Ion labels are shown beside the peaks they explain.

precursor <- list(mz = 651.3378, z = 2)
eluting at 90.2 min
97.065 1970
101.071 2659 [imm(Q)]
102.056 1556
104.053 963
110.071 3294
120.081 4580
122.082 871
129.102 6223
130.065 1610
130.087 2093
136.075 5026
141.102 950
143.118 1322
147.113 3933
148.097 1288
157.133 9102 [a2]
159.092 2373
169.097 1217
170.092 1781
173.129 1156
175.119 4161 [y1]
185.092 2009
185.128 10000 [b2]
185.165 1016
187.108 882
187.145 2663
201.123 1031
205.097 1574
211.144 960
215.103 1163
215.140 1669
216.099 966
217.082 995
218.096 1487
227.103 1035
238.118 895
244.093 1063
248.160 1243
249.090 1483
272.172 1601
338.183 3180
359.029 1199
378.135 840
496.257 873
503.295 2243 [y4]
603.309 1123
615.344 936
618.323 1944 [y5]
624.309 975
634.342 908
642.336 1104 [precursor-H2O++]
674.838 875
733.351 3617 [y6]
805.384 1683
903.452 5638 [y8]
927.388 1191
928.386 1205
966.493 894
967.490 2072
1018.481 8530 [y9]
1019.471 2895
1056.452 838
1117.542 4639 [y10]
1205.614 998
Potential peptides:
- ALVDGLDDSQIR 0.99
Formula: C54H92N16O21
Theoretical neutral mass: 1300.6623 Da
Error: -1.0 ppm
Matched intensity: 38%
Cleavages seen: 7 of 11
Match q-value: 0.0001
Stretches of unproven order: A1-L2, G5-L6, S9-I11

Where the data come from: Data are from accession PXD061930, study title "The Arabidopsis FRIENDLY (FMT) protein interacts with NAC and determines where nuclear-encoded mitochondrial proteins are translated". The analysed material came from Arabidopsis thaliana. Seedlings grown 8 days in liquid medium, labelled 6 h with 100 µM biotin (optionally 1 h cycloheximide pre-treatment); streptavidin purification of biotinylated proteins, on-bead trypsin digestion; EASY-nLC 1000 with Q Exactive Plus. Proteolysis was carried out with trypsin. MS used: Q Exactive Plus.